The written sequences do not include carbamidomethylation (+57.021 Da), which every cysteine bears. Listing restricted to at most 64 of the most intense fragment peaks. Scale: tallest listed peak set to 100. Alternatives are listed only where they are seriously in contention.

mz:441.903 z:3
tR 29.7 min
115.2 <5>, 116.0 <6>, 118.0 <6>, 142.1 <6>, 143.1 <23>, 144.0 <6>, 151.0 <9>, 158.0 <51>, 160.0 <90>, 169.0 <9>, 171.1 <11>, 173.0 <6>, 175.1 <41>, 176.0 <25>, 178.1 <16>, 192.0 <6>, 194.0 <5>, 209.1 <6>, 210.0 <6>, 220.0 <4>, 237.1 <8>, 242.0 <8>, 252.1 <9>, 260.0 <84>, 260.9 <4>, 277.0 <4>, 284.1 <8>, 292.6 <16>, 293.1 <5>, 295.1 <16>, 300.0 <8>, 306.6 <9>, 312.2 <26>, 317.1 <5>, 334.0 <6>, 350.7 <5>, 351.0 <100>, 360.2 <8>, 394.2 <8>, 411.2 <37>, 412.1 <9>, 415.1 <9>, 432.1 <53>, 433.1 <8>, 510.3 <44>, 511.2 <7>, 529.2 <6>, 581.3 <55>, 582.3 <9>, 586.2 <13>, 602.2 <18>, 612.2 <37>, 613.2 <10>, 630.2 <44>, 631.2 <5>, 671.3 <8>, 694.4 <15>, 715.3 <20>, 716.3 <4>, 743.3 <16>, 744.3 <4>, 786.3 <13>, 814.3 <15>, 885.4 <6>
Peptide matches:
#1 CRDPTLAVVHR 99%
Calculated mass: 1322.6877 Da
Share of listed intensity explained: 46%
Cleavages seen: 9 of 10
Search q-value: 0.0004
Precursor neutral mass: 1322.687 Da
Stretches of unproven order: C1-R2
Annotated peaks:
115.2 <5> [?], 116.0 <6> [?], 118.0 <6> [?], 142.1 <6> [?], 143.1 <23> [?], 144.0 <6> [?], 151.0 <9> [?], 158.0 <51> [y1-NH3], 160.0 <90> [?], 169.0 <9> [?], 171.1 <11> [?], 173.0 <6> [?], 175.1 <41> [y1], 176.0 <25> [?], 178.1 <16> [?], 192.0 <6> [?], 194.0 <5> [?], 209.1 <6> [?], 210.0 <6> [?], 220.0 <4> [?], 237.1 <8> [?], 242.0 <8> [?], 252.1 <9> [?], 260.0 <84> [?], 260.9 <4> [?], 277.0 <4> [?], 284.1 <8> [?], 292.6 <16> [?], 293.1 <5> [?], 295.1 <16> [y2-NH3], 300.0 <8> [b2-NH3], 306.6 <9> [b5-H2O++], 312.2 <26> [y2], 317.1 <5> [b2], 334.0 <6> [?], 350.7 <5> [?], 351.0 <100> [?], 360.2 <8> [?], 394.2 <8> [y3-NH3], 411.2 <37> [y3], 412.1 <9> [y3 iso1], 415.1 <9> [b3-NH3], 432.1 <53> [b3], 433.1 <8> [b3 iso1], 510.3 <44> [y4], 511.2 <7> [?], 529.2 <6> [b4], 581.3 <55> [y5], 582.3 <9> [?], 586.2 <13> [?], 602.2 <18> [?], 612.2 <37> [b5-H2O], 613.2 <10> [b5-H2O iso1], 630.2 <44> [b5], 631.2 <5> [b5 iso1], 671.3 <8> [?], 694.4 <15> [y6], 715.3 <20> [?], 716.3 <4> [?], 743.3 <16> [b6], 744.3 <4> [b6 iso1], 786.3 <13> [?], 814.3 <15> [b7], 885.4 <6> [?]

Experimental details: Peptides were generated by digestion with trypsin. Fragmentation was done with HCD. Fragments were measured at unit resolution, so match them within 0.5 m/z.